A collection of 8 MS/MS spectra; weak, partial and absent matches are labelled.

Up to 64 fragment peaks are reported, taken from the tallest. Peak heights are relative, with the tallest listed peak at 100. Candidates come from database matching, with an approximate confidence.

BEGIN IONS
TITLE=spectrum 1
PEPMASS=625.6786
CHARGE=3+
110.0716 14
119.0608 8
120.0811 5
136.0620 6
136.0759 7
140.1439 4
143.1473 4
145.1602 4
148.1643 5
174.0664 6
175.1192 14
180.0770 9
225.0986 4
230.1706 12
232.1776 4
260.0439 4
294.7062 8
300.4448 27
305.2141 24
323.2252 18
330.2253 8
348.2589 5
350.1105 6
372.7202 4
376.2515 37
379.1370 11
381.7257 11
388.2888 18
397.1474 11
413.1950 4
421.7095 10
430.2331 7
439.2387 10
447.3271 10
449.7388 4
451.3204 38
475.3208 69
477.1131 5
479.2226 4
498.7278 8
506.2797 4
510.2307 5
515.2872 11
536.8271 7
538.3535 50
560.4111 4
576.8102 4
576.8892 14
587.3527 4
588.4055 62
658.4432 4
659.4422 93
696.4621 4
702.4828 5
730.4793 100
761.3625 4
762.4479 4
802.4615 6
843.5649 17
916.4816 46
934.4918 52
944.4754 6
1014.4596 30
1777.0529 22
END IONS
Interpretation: no confident match
Precursor neutral mass: 1874.014 Da

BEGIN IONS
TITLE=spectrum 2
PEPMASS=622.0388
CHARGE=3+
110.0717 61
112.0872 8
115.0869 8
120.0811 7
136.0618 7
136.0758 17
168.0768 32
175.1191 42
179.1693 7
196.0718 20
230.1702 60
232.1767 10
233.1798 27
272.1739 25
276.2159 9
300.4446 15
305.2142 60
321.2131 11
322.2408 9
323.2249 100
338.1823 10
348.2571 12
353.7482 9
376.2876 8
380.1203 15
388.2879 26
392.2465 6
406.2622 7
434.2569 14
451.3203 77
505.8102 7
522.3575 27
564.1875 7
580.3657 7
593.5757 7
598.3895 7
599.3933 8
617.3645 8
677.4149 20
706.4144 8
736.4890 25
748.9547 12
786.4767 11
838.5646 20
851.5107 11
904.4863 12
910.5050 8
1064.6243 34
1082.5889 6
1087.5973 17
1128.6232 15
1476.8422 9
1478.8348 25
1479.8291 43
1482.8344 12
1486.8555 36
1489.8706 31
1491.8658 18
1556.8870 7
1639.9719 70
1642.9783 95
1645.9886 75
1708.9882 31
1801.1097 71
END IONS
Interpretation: [TMTpro]-EK[TMTpro]M[Oxidation]DLTAK[TMTpro] - moderate, 75%; another sequence or form - very low, 25%
Precursor neutral mass: 1863.095 Da
Ions assigned:
intact tag	305.21
a1	406.26
b1	434.26
y1	451.32
y2	522.36
y4	736.49
a2	838.56
y5	851.51
b4-CH4SO	1064.62
b4	1128.62

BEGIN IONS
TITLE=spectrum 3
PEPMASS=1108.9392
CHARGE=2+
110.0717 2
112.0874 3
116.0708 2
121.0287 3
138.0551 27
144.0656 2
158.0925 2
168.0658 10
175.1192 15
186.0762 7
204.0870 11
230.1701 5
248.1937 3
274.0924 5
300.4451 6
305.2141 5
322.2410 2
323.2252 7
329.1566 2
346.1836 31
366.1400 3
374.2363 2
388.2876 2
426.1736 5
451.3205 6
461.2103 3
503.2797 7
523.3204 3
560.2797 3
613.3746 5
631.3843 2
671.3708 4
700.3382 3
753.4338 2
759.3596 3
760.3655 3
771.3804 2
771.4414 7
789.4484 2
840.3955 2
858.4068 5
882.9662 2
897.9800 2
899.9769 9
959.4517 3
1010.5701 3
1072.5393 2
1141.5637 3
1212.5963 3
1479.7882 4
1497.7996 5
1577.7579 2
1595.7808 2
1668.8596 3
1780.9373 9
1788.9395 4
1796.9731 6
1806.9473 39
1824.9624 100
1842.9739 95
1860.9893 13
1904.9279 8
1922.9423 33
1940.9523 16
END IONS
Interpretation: no reliable match
Precursor neutral mass: 2215.864 Da

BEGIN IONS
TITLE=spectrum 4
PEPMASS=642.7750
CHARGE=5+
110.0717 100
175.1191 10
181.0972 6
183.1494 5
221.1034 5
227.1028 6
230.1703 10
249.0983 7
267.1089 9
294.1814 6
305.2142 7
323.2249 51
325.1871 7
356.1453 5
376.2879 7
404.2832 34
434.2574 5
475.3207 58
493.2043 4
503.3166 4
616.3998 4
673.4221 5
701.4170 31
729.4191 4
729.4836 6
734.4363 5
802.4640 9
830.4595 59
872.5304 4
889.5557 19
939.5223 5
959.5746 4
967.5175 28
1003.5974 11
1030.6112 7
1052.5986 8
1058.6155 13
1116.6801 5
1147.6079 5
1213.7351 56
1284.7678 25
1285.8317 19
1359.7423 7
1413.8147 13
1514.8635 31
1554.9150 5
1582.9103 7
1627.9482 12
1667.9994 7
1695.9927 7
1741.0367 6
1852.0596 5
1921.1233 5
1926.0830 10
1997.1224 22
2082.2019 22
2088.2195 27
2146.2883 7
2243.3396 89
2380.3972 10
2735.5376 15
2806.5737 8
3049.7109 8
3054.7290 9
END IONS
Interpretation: [TMTpro]-EGLPVEQRNEILTAILASLTARQNLR - very low, 30%; another sequence or form - moderate, 70%
Precursor neutral mass: 3208.839 Da
Ions assigned:
y1	175.12
intact tag	305.21
b1	434.26
a4	673.42
b4	701.42
y9	1058.62

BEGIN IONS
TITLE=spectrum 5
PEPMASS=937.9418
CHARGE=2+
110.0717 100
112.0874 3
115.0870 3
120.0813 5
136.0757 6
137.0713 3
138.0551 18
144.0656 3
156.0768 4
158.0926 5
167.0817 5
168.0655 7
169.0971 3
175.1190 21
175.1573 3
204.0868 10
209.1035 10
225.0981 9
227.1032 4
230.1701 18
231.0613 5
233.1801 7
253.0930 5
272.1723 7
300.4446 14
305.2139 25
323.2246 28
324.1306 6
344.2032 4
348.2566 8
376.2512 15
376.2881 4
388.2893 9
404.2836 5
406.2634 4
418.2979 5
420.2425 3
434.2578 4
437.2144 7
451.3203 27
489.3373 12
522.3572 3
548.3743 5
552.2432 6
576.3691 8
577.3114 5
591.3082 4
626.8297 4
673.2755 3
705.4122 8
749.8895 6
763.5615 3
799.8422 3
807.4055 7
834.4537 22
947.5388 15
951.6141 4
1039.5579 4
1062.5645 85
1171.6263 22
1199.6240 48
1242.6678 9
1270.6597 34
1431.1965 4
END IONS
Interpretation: none found
Precursor neutral mass: 1873.869 Da

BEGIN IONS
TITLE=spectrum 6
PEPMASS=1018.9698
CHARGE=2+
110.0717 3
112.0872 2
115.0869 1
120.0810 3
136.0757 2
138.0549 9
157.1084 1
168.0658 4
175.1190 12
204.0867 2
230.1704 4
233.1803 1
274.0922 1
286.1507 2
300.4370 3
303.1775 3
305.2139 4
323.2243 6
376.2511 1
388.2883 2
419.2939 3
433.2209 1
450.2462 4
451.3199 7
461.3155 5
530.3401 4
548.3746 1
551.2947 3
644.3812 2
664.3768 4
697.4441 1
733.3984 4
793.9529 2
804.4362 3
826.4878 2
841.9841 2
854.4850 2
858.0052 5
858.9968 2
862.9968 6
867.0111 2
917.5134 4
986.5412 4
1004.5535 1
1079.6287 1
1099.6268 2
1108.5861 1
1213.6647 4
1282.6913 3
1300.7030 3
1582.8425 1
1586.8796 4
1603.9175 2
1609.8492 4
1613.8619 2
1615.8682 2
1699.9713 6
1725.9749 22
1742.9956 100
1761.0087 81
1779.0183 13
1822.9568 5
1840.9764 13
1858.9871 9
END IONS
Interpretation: unassigned
Precursor neutral mass: 2035.925 Da

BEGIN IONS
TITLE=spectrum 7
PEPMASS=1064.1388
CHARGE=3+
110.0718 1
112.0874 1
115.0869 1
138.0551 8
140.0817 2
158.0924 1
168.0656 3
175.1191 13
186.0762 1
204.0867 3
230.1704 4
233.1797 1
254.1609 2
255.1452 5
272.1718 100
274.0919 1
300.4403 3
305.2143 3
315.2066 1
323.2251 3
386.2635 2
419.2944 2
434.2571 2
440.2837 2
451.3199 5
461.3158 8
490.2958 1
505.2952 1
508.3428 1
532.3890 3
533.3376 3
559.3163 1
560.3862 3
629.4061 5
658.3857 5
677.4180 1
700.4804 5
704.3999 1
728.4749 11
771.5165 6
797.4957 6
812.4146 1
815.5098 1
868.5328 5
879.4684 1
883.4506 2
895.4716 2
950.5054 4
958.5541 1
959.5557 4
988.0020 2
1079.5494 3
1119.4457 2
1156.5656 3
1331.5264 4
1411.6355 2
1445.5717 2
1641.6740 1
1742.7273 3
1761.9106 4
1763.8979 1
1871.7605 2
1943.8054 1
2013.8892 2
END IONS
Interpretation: unknown
Precursor neutral mass: 3189.395 Da

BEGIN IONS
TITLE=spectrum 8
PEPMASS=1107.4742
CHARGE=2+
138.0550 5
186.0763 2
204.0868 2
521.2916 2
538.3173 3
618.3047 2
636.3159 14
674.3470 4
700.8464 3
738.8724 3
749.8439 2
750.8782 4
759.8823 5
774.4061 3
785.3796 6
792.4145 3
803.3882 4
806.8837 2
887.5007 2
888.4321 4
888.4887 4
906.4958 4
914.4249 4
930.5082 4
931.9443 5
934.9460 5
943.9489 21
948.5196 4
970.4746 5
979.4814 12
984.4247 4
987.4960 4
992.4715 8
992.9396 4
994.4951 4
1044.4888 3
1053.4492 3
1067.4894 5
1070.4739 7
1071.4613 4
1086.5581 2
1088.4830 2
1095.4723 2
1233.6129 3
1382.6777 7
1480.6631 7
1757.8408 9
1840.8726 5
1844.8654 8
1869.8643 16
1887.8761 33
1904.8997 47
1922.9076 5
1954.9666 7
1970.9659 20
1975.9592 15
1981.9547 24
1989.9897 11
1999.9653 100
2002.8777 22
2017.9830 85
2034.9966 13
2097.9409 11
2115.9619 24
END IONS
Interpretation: [TMTpro]-SM[Oxidation]TSAHGS[Phospho]ASVNS[Phospho]RWR - very low, 10%; [TMTpro]-S[Phospho]M[Oxidation]TSAHGSASVNS[Phospho]RWR - very low, 10%; [TMTpro]-SM[Oxidation]TSAHGSAS[Phospho]VNS[Phospho]RWR - very low, 10%; another sequence or form - moderate, 70%
Precursor neutral mass: 2212.934 Da
Ions assigned for the leading candidate:
y7	984.42
b7	992.47
b8-CH4SO	1095.47

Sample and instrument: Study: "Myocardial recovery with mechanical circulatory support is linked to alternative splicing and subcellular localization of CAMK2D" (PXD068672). The sample analysed here came from Homo sapiens. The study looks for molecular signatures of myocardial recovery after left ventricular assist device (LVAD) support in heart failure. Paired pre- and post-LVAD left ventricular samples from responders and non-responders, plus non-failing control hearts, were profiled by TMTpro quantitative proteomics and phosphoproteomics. SP3 digestion with Lys-C/trypsin, serial TiO2 then Fe-NTA phosphopeptide enrichment, TMTpro labelling, high-pH reversed-phase fractionation into 12 fractions, nanoLC C18 on Q Exactive HF-X, MS2 by HCD. Proteolysis was carried out with trypsin. Spectra were acquired on Q Exactive HF-X. Multiply charged fragments may be listed at their singly charged m/z, since the data were charge-deconvoluted.